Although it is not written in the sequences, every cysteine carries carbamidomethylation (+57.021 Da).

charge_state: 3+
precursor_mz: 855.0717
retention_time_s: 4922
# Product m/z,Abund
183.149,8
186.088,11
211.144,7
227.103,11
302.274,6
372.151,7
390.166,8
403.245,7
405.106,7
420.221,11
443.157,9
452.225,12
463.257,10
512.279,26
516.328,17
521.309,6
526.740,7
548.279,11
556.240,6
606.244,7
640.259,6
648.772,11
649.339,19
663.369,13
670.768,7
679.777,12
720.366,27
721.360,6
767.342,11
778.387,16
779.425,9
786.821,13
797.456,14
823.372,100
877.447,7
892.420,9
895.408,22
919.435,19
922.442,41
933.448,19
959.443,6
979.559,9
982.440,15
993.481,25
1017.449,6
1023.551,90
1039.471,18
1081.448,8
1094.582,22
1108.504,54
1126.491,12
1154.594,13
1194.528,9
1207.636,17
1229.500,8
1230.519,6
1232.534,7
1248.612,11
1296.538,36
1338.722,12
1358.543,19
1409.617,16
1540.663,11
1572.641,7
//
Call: RVFIM[Oxidation]DNCEDLMPEYLQFVK
Assignment confidence: 0.99
Formula: C114H175N27O34S3 | Monoisotopic mass: 2562.1957 Da | Precursor mass error: -0.9 ppm | Share of listed intensity explained: 31% | From protein: Heat shock protein 90 (HSP2, D7FJU9) | Species: Ectocarpus siliculosus | Measured neutral mass: 2562.193 Da
Peak annotations: 390.166 -> PEY internal; 403.245 -> b3; 405.106 -> CED internal; 512.279 -> y8++; 516.328 -> b4; 521.309 -> y4; 526.740 -> b8++; 640.259 -> b10-NH3++; 648.772 -> b10++; 663.369 -> b5; 778.387 -> b6; 797.456 -> y6; 1023.551 -> y8; 1154.594 -> y9; 1232.534 -> b10-CH4SO; 1296.538 -> b10; 1409.617 -> b11; 1540.663 -> b12

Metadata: The sample was sourced from Ectocarpus siliculosus. Conditions of this sample: strain: Ec32; material: histones from isolated nuclei; extract: acid-extracted histones, SDS-PAGE gel band, protease digest. Digestion was done with trypsin. Fragmentation was carried out by HCD, with Q Exactive HF-X as the instrument.